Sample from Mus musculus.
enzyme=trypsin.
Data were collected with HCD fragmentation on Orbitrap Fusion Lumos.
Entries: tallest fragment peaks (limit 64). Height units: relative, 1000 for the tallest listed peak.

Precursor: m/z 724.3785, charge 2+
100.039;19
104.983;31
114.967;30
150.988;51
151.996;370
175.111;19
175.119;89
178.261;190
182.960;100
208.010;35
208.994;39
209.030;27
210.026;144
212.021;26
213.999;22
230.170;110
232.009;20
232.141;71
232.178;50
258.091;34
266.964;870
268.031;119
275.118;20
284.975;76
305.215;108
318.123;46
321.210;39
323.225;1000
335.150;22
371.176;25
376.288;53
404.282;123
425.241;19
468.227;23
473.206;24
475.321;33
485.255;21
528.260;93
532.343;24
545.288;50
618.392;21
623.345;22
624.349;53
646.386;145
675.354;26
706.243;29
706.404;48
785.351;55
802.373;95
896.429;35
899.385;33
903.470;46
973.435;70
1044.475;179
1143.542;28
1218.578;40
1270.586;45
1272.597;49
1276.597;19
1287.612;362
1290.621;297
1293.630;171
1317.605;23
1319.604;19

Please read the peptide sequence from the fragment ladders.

The precursor at m/z 724.3785, charge 2+, has a neutral mass of 1446.742 Da.

y ladder, read from the C-terminal end, beginning with water plus a proton (19.018):
y1 175.119: +156.101 = R
y2 335.150: +160.031 = C(+57.02)
y4 545.288: +210.138 = a gap that may be L/I + P (this step gives no order)
y6 802.373: +257.085 = a gap that may be C(+57.02) + P, or E + Q (this step gives no order)
y8 973.435: +171.062 = a gap that may be G + N (this step gives no order)
y9 1044.475: +71.040 = A
What remains between the final y ion and the whole peptide (MH+)? 403.27 = V with the terminal +304.21

b-ion ladder, read starting at the N-terminus, from a single proton (1.007):
b1 404.282: +403.275 = V with the terminal +304.21
b2 475.321: +71.039 = A
b3 532.343: +57.022 = G
b4 646.386: +114.043 = N
b6 903.470: +257.084 = a gap that may be C(+57.02) + P, or E + Q (this step gives no order)

Combined: [TMTpro]-VAGN<257.084><210.138>C[Carbamidomethyl]R. These steps give only the mass of each gap.

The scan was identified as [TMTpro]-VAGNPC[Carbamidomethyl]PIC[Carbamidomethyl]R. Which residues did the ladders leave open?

257.084 Da is PC[Carbamidomethyl], whose residues add up to 257.083.
210.138 Da is PI, whose residues add up to 210.137.
Calculated mass 1446.740 Da; observed 1446.742 Da.

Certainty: very strong
Peak labels: 175.12 (y1); 335.15 (y2); 545.29 (y4); 802.37 (y6); 973.44 (y8); 1044.48 (y9); 404.28 (b1); 475.32 (b2); 532.34 (b3); 646.39 (b4); 903.47 (b6); 318.12 (y2-NH3); 528.26 (y4-NH3); 785.35 (y6-NH3); 899.39 (y7-NH3); 376.29 (a1); 618.39 (a4); 305.22 (tag ion)